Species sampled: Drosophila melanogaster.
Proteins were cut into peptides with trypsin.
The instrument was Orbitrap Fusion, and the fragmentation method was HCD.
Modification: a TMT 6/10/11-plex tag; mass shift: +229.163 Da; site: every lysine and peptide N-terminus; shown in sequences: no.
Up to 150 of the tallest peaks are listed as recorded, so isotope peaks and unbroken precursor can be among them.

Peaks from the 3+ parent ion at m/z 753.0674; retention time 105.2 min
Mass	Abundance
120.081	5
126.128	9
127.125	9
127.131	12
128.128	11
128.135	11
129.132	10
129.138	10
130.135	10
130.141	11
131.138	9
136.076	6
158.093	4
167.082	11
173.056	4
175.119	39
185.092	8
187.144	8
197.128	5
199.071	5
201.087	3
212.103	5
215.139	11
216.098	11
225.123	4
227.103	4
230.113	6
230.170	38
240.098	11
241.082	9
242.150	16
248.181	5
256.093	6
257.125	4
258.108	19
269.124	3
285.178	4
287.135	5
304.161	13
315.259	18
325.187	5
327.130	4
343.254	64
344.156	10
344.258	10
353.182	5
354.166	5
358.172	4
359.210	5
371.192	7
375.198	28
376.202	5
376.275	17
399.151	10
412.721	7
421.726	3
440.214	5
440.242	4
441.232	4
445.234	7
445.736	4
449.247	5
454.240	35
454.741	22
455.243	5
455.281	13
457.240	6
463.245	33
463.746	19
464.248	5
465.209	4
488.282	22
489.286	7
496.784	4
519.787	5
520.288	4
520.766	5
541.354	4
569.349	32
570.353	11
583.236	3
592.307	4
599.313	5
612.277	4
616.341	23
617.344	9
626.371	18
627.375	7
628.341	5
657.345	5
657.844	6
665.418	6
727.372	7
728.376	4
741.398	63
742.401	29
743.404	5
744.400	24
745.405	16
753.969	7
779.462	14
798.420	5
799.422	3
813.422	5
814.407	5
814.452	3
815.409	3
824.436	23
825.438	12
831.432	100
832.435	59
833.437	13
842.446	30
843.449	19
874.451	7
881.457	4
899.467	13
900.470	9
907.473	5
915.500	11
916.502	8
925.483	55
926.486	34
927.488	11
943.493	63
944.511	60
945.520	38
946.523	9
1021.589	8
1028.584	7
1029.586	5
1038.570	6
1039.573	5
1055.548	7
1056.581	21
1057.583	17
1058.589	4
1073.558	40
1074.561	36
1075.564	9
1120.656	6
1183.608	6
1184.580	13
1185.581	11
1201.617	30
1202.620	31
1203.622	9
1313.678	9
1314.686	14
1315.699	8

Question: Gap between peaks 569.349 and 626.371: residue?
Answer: The spacing of 57.022 matches glycine (G), whose residue mass is 57.021.

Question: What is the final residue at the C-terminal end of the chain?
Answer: It is arginine (R).

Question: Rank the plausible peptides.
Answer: LPEGDTTLQEISQQLAER
P(correct): 0.99

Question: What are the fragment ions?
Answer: {"126.13": "reporter", "127.13": "reporter", "127.13": "reporter", "128.13": "reporter", "128.14": "reporter", "129.13": "reporter", "129.14": "reporter", "130.14": "reporter", "130.14": "reporter", "131.14": "reporter", "158.09": "y1-17", "173.06": "GD internal", "175.12": "y1", "187.14": "TL-28 internal", "197.13": "TL-18 internal", "201.09": "AE internal", "215.14": "TL internal", "216.10": "SQ internal", "227.10": "PE internal", "230.11": "QE-28 internal", "230.17": "cleaved tag", "240.10": "QE-18 internal", "242.15": "LQ internal", "257.13": "QQ internal", "258.11": "QE internal", "287.14": "y2-17", "304.16": "y2", "315.26": "a1", "343.25": "b1", "344.16": "SQQ internal", "344.26": "b1 M+1", "353.18": "LQE-18 internal", "358.17": "y3-17", "371.19": "LQE internal", "375.20": "y3", "376.20": "y3 M+1", "399.15": "PEGD internal", "457.24": "ISQQ internal", "488.28": "y4", "489.29": "y4 M+1", "541.35": "a3", "569.35": "b3", "570.35": "b3 M+1", "592.31": "y10-18(2+)", "599.31": "y5-17", "616.34": "y5", "617.34": "y5 M+1", "626.37": "b4", "627.38": "b4 M+1", "727.37": "y6-17", "728.38": "y6-17 M+1", "741.40": "b5", "742.40": "b5 M+1", "743.40": "b5 M+2", "744.40": "y6", "745.41": "y6 M+1", "813.42": "y7-18", "814.41": "y7-17", "814.45": "a6", "815.41": "y7-17 M+1", "824.44": "b6-18", "825.44": "b6-18 M+1", "831.43": "y7", "832.44": "y7 M+1", "833.44": "y7 M+2", "842.45": "b6", "843.45": "b6 M+1", "915.50": "a7", "916.50": "a7 M+1", "925.48": "b7-18", "926.49": "b7-18 M+1", "927.49": "b7-18 M+2", "943.49": "b7", "944.51": "y8", "945.52": "y8 M+1", "946.52": "y8 M+2", "1028.58": "a8", "1029.59": "a8 M+1", "1038.57": "b8-18", "1039.57": "b8-18 M+1", "1055.55": "y9-18", "1056.58": "b8", "1057.58": "b8 M+1", "1058.59": "b8 M+2", "1073.56": "y9", "1074.56": "y9 M+1", "1075.56": "y9 M+2", "1183.61": "y10-18", "1184.58": "y10-17", "1185.58": "y10-17 M+1", "1201.62": "y10", "1202.62": "y10 M+1", "1203.62": "y10 M+2", "1313.68": "b10", "1314.69": "b10 M+1", "1315.70": "b10 M+2"}

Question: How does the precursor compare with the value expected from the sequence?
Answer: Against the calculated m/z of 753.0673, the error is +0.1 ppm.

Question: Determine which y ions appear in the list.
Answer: y1, y2, y3, y4, y5, y6, y7, y8, y9 and y10.